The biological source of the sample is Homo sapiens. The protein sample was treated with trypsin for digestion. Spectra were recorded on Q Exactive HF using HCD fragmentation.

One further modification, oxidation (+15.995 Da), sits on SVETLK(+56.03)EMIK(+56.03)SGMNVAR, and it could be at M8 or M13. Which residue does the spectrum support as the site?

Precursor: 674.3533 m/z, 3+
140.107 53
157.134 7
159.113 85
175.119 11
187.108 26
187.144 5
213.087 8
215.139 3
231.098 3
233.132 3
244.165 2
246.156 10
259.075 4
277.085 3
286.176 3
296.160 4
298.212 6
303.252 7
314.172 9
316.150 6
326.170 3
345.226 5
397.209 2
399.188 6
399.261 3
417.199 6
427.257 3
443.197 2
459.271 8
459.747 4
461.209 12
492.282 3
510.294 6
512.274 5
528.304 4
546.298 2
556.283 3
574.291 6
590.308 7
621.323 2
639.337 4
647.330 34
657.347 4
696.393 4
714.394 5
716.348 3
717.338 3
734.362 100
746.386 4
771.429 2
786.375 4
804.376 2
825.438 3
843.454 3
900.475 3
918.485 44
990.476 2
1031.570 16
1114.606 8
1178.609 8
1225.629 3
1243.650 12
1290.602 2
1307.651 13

Position of the modification: M8. Written out: SVETLK(+56.03)EM(+15.99)IK(+56.03)SGMNVAR. M8 accounts for y6 at 647.330, y7 at 734.362 and y8 at 918.485, which M13 cannot do.

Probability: 90%
Explained peaks: {"a2": 159.113, "y1": 175.119, "b2": 187.108, "int(TL-CO)": 187.144, "int(ET-H2O)": 213.087, "int(TL)": 215.139, "int(ET)": 231.098, "y2": 246.156, "int(EM(+15.99)-H2O)": 259.075, "int(EM(+15.99))": 277.085, "int(K(+56.03)E-CO)": 286.176, "int(K(+56.03)E-H2O)": 296.160, "int(LK(+56.03))": 298.212, "int(K(+56.03)E)": 314.172, "b3": 316.150, "y3": 345.226, "b4-H2O": 399.188, "int(TLK(+56.03))": 399.261, "b4": 417.199, "int(LK(+56.03)E)": 427.257, "int(K(+56.03)EM(+15.99)-H2O)": 443.197, "y4": 459.271, "y8^2": 459.747, "int(K(+56.03)EM(+15.99))": 461.209, "b5-H2O": 512.274, "int(ETLK(+56.03))": 528.304, "int(LK(+56.03)EM(+15.99))": 574.291, "y5": 590.308, "y6": 647.330, "b6-H2O": 696.393, "b6": 714.394, "y7-H2O": 716.348, "y7-NH3": 717.338, "y7": 734.362, "y12^2": 746.386, "b7-H2O": 825.438, "b7": 843.454, "y8-H2O": 900.475, "y8": 918.485, "b8": 990.476, "y9": 1031.570, "y10-CH4SO": 1114.606, "y10": 1178.609, "y11-CH4SO": 1243.650, "y11-NH3": 1290.602, "y11": 1307.651}